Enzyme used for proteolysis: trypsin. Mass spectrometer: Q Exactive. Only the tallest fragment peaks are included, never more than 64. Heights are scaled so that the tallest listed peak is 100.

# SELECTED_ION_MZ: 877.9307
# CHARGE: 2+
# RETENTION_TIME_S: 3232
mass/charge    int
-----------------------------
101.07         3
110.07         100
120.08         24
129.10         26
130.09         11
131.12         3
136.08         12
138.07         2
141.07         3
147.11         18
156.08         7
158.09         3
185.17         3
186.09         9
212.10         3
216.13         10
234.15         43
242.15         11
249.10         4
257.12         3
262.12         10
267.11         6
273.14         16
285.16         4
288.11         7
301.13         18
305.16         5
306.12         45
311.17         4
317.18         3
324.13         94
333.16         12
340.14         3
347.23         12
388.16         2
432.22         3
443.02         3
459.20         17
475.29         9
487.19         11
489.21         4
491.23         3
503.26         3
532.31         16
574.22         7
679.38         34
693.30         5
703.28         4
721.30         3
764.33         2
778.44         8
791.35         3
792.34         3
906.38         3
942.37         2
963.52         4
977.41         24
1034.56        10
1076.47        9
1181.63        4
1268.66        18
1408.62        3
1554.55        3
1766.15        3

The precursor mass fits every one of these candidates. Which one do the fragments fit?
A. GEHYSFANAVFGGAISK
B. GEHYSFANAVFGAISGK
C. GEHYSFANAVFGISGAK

GEHYSFANAVFGGAISK, candidate A.

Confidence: 99%
Annotation: 110.07 is imm H; 120.08 is imm F; 129.10 is y1-18; 130.09 is y1-17; 136.08 is imm Y; 147.11 is y1; 158.09 is int(AN-28); 186.09 is int(AN); 216.13 is y2-18; 234.15 is y2; 242.15 is int(GAI); 249.10 is int(EH-18); 257.12 is int(ANA); 262.12 is int(FGG); 267.11 is int(EH); 273.14 is int(HY-28); 285.16 is int(NAV); 301.13 is int(HY); 306.12 is b3-18; 324.13 is b3; 333.16 is int(FAN); 347.23 is y3; 388.16 is int(HYS); 432.22 is int(NAVF); 459.20 is a4; 475.29 is y5; 487.19 is b4; 489.21 is b9(2+); 532.31 is y6; 574.22 is b5; 679.38 is y7; 693.30 is a6; 703.28 is b6-18; 721.30 is b6; 764.33 is a7; 778.44 is y8; 792.34 is b7; 906.38 is b8; 963.52 is y10; 977.41 is b9; 1034.56 is y11; 1076.47 is b10; 1181.63 is y12; 1268.66 is y13; 1408.62 is b14